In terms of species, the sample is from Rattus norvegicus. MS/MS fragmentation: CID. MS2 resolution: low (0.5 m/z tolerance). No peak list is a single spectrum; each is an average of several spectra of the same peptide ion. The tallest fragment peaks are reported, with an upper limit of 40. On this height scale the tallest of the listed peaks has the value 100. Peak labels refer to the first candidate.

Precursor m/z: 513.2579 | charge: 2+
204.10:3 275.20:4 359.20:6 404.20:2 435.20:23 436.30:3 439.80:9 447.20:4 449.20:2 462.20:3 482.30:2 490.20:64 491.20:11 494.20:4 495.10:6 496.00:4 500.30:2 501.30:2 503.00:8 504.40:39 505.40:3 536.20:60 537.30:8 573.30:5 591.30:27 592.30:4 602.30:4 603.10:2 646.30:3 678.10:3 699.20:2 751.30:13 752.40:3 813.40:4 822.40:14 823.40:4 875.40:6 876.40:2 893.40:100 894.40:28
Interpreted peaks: y2 +QK = 275.20, y3 +C[Carbamidomethyl] = 435.20, y4 +T = 536.20, y7 +GGY = 813.40, b5 = 490.20, b6 +T = 591.30, b7 +C[Carbamidomethyl] = 751.30, b6-H2O = 573.30, p-H2O++ = 504.40, y3 isotope = 436.30, b5 isotope = 491.20, y4 isotope = 537.30, b6 isotope = 592.30, b7 isotope = 752.40
Peptide: IVGGYTC[Carbamidomethyl]QK
Match probability: 0.95
PTMs: carbamidomethylation on C7
Elemental formula: C44H72N12O14S
Bonds covered: 4 of 8
Protein: Cationic trypsin-3 (Try3, P08426)
Protein positions: 25-33
Protein's organism: Rattus norvegicus
Order not fixed by the main ion series: I1-V2, G3-Y5, Q8-K9